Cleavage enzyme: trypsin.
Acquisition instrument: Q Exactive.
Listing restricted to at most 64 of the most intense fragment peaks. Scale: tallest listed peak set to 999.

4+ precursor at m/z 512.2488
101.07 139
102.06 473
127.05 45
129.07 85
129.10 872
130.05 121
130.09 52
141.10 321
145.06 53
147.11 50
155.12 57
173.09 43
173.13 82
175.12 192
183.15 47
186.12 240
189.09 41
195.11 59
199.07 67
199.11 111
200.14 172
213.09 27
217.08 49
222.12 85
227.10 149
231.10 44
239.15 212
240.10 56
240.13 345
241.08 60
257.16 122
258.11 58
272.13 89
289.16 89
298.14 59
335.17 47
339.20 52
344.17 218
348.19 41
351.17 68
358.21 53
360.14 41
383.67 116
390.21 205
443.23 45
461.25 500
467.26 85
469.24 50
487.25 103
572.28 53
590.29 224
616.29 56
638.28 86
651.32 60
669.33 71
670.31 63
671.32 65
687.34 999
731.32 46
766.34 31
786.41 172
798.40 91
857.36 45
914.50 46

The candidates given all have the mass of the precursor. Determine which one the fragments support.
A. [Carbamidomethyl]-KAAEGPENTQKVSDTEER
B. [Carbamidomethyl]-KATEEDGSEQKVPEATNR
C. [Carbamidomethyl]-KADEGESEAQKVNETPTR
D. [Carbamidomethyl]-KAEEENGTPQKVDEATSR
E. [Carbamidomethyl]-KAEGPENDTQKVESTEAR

B - [Carbamidomethyl]-KATEEDGSEQKVPEATNR. b and y ions matched in the spectrum: 3 for A, 15 for B, 3 for C, 3 for D and 5 for E.

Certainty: probable
Annotation: 101.07 [imm(Q)], 102.06 [imm(E)], 127.05 [GS-H2O internal], 145.06 [GS internal], 173.09 [AT internal], 175.12 [y1], 186.12 [b1], 189.09 [SE-CO internal], 199.07 [SE-H2O internal], 199.11 [PE-CO internal], 213.09 [TE-H2O internal], 217.08 [SE internal], 222.12 [y4-H2O++], 227.10 [PE internal], 231.10 [TE internal], 239.15 [b2-H2O], 240.10 [EQ-H2O internal], 240.13 [b2-NH3], 257.16 [b2], 258.11 [EQ internal], 272.13 [y2-NH3], 289.16 [y2], 298.14 [PEA internal], 335.17 [y6-H2O++], 344.17 [y6++], 358.21 [b3], 360.14 [TEE internal], 390.21 [y3], 443.23 [y4-H2O], 461.25 [y4], 469.24 [b4-H2O], 487.25 [b4], 572.28 [y5-H2O], 590.29 [y5], 616.29 [b5], 669.33 [y6-H2O], 670.31 [y6-NH3], 671.32 [b12-H2O++], 687.34 [y6], 731.32 [b6], 786.41 [y7], 857.36 [b8-H2O], 914.50 [y8]